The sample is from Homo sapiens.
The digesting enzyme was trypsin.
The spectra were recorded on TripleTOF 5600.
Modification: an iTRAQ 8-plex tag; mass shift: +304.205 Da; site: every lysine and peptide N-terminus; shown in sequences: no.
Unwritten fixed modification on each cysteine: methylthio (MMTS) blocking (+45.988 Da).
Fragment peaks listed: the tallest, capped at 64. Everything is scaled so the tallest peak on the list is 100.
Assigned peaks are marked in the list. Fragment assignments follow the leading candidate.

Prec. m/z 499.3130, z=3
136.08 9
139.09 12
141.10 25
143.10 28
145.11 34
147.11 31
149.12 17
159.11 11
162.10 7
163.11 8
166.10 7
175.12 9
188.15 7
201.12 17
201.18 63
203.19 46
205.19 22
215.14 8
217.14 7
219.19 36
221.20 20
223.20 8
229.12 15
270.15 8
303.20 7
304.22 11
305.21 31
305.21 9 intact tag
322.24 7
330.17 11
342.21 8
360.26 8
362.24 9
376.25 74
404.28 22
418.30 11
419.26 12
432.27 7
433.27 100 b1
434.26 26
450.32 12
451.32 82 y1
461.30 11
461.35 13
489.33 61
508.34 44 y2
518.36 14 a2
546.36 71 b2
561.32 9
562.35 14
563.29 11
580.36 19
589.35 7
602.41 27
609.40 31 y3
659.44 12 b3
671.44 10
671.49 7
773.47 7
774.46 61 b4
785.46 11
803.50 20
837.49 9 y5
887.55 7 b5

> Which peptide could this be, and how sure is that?
QLIDITGK
Estimated confidence: 0.99

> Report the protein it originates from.
Ubiquitin-associated protein 2-like (UBAP2L, Q14157), residues 56 to 63.

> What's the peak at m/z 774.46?
The identity of the m/z 774.46 peak is b4: the first 4 residues (QLID), charge 1+.